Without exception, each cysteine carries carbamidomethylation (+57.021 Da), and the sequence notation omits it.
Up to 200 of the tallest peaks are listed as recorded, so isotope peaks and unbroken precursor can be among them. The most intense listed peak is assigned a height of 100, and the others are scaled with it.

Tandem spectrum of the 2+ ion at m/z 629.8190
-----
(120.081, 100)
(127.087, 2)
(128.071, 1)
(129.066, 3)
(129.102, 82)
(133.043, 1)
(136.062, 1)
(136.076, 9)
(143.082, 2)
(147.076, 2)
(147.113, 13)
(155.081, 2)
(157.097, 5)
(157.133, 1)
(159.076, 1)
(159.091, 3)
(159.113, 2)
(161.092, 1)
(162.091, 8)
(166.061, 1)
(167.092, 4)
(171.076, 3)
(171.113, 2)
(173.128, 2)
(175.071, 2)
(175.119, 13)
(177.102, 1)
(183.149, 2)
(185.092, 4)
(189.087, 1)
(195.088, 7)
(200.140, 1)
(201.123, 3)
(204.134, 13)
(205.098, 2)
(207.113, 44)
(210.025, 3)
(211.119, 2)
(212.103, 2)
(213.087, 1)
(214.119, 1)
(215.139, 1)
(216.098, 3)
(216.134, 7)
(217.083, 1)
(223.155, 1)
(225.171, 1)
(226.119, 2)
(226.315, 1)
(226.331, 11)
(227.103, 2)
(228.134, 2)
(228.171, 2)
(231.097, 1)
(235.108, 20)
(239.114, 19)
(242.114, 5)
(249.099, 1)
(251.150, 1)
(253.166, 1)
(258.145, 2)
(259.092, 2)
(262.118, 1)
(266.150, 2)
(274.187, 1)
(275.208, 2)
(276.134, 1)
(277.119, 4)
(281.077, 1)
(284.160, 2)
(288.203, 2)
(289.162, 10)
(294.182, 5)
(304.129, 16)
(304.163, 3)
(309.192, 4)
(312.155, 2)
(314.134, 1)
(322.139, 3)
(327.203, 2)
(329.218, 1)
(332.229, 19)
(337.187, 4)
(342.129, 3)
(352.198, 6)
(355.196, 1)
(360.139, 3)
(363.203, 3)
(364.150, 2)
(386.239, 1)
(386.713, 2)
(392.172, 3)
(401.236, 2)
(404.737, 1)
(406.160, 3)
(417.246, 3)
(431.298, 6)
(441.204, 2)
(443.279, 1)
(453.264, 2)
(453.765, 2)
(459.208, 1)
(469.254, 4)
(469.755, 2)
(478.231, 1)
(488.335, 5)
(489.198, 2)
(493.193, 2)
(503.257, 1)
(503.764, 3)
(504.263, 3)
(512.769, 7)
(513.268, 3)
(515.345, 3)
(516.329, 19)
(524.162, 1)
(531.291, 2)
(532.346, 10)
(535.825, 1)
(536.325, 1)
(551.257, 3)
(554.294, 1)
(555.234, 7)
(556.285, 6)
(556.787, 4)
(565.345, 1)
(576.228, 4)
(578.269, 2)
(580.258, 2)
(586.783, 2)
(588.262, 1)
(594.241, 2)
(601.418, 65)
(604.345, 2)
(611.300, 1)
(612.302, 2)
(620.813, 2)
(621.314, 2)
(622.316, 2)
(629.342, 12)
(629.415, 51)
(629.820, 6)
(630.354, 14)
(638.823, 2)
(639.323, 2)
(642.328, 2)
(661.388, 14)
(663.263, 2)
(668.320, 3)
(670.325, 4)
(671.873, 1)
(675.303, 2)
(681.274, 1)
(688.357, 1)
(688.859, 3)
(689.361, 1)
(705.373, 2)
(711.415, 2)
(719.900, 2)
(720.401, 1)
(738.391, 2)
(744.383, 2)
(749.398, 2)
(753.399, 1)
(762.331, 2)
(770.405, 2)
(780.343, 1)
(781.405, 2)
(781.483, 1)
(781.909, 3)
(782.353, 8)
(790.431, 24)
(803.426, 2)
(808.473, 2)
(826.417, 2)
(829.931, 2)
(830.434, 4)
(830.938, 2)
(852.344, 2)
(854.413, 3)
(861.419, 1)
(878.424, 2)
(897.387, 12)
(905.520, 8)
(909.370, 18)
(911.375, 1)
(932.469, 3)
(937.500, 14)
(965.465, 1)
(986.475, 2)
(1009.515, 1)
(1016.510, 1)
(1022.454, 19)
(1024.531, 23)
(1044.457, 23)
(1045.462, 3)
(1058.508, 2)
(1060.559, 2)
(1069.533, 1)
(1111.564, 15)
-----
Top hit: FSSFEETVKGK (near certain, 99%)
PTMs: none; Bond coverage: 10 of 10; Source protein: Receptor-type tyrosine-protein phosphatase zeta (Ptprz1, Q62656); Residues: 163-173; Neutral mass: 1257.623 Da; Order not fixed by the main ion series: none
Peak assignments: y1 = 147.11 | y2 = 204.13 | y3 = 332.23 | y4 = 431.30 | y5 = 532.35 | y6 = 661.39 | y7 = 790.43 | y8 = 937.50 | y8^2+ = 469.25 | y9 = 1024.53 | y9^2+ = 512.77 | y10 = 1111.56 | y10^2+ = 556.29 | b2 = 235.11 | b3 = 322.14 | y1-H2O = 129.10 | y7-H2O^2+ = 386.71 | y9-H2O^2+ = 503.76 | b3-H2O = 304.13 | a2 = 207.11 | parent-H2O^2+ = 620.81 | parent^2+ = 629.82 | internal-SS-CO = 147.08 | internal-TV-CO = 173.13 | internal-SS = 175.07 | internal-TV = 201.12 | internal-ET-H2O = 213.09 | internal-VK = 228.17 | internal-ET = 231.10 | internal-EE = 259.09 | internal-FE = 277.12 | internal-TVK = 329.22 | internal-EET-H2O = 342.13 | internal-EET = 360.14 | internal-SFE = 364.15 | internal-TVKG = 386.24 | internal-FEE = 406.16 | internal-EETV = 459.21 | internal-SFEE = 493.19 | Imm-F = 120.08 | y8^2+ M+1 = 469.76 | y9-H2O^2+ M+1 = 504.26 | y9^2+ M+1 = 513.27 | y10^2+ M+1 = 556.79 | parent-H2O^2+ M+1 = 621.31

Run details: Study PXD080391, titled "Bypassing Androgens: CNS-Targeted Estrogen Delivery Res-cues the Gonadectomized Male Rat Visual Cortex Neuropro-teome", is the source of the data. Sample source (organism): Rattus norvegicus. Sample conditions: strain: Brown Norway; material: visual cortex. The proteins had been digested by trypsin. Measured on Orbitrap Exploris 480.